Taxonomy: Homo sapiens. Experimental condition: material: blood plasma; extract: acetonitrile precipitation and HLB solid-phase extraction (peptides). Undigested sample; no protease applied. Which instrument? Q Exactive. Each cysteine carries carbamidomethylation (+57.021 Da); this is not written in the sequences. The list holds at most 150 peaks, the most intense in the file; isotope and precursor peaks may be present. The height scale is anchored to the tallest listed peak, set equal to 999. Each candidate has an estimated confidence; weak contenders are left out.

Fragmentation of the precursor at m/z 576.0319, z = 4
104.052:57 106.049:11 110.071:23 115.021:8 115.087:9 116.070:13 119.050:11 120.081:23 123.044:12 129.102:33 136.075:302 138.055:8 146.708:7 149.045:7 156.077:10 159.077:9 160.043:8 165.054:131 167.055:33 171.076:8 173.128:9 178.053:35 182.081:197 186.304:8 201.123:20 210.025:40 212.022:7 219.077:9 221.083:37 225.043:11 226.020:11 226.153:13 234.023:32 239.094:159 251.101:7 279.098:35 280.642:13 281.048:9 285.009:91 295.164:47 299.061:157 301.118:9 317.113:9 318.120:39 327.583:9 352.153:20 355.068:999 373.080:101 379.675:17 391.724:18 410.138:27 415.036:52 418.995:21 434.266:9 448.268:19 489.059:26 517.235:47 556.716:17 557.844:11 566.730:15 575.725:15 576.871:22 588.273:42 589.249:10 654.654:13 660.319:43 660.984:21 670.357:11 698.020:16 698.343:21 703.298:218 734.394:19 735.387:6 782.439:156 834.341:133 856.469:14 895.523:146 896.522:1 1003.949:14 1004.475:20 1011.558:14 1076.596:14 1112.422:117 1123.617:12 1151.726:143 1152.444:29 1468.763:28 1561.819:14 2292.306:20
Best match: STRGDADMYDLPKKEDALLY [good, 90%]
Modified residues: none; Chemical formula: C100H157N25O35S; Precursor error: -0.4 ppm; Bond coverage: 8 of 19; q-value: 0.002; Source protein: Emerin (EMD, P50402); Position in protein: 66-85; Organism: Homo sapiens; Order not fixed by the main ion series: S1-D5, Y9-D10, P12-L18
Peaks accounted for: 104.052 imm. M | 136.075 imm. Y | 171.076 b2-H2O+ | 182.081 y1+ | 295.164 y2+ | 352.153 b7++ | 410.138 int DMY | 517.235 b5+ | 556.716 b10++ | 588.273 b6+ | 703.298 b7+ | 734.394 y12++ | 834.341 b8+ | 1076.596 y9+ | 1112.422 b10+